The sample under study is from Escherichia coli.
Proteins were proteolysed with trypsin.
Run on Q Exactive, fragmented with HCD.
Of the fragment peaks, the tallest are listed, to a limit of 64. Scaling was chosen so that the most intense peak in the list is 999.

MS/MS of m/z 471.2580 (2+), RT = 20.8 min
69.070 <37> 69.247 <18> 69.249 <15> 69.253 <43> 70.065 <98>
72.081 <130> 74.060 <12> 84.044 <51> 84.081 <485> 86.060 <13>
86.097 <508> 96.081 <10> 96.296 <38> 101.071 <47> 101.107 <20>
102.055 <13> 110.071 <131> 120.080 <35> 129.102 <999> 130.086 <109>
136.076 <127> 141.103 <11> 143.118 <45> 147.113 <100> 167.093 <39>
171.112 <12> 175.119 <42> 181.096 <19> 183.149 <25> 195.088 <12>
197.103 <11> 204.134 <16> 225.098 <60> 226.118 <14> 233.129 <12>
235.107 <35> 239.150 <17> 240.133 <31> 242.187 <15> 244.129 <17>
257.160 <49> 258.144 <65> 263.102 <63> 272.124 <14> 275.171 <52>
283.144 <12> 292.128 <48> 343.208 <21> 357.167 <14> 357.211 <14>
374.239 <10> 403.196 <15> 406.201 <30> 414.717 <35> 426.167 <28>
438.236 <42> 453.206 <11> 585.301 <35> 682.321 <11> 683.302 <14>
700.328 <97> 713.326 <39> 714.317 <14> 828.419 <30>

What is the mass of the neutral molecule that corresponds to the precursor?
A neutral mass of 940.501 Da follows from (m/z − 1.00728) × 2.

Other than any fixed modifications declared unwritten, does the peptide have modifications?
None to report.

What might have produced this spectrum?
{"IKDFYQK": 0.99}

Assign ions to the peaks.
Q-NH3 immonium at 84.044, K-NH3 immonium at 84.081, L/I immonium at 86.097, Q immonium at 101.071, K immonium at 101.107, F immonium at 120.080, y1-H2O at 129.102, y1-NH3 at 130.086, Y immonium at 136.076, y1 at 147.113, b2 at 242.187, b4-NH3^2+ at 244.129, y2-H2O at 257.160, y2-NH3 at 258.144, y2 at 275.171, b3 at 357.211, y6-NH3^2+ at 406.201, y6^2+ at 414.717, DFY internal at 426.167, y3 at 438.236, y4 at 585.301, y5-H2O at 682.321, y5-NH3 at 683.302, y5 at 700.328, y6 at 828.419